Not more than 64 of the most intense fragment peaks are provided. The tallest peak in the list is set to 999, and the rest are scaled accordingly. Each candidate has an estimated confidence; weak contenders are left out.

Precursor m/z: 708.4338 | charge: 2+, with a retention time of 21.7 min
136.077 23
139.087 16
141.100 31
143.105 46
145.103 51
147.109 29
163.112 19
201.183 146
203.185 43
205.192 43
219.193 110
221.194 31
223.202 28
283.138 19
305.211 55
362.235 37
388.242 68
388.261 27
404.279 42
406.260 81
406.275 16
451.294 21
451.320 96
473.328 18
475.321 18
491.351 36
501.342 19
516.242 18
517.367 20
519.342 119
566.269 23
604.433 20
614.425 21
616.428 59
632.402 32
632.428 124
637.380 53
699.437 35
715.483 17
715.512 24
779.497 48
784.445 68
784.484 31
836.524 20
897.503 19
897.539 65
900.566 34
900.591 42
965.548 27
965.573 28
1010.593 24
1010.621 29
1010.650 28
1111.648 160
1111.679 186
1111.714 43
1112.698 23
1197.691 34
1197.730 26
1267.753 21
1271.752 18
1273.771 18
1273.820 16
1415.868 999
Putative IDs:
* [+304.2054]-TLLFGEK[+304.2054] (80%)
Annotated peaks: 305.21 [intact tag]; 406.26 [b1]; 451.32 [y1]; 491.35 [a2]; 501.34 [b2-H2O]; 519.34 [b2]; 604.43 [a3]; 614.43 [b3-H2O]; 632.43 [b3]; 637.38 [y3]; 699.44 [p-H2O^2]; 779.50 [b4]; 784.45 [y4]; 836.52 [b5]; 897.54 [y5]; 965.57 [b6]; 1010.62 [y6]; 1415.87 [p]

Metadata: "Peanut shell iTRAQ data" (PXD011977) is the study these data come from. Derived from Arachis hypogaea. Sample details: run type: fraction series; material: shell; extract: high-pH reversed-phase peptide fraction; itraq channels: mixed treatment conditions. Digestion enzyme: trypsin. The mass spectrometer was TripleTOF 5600.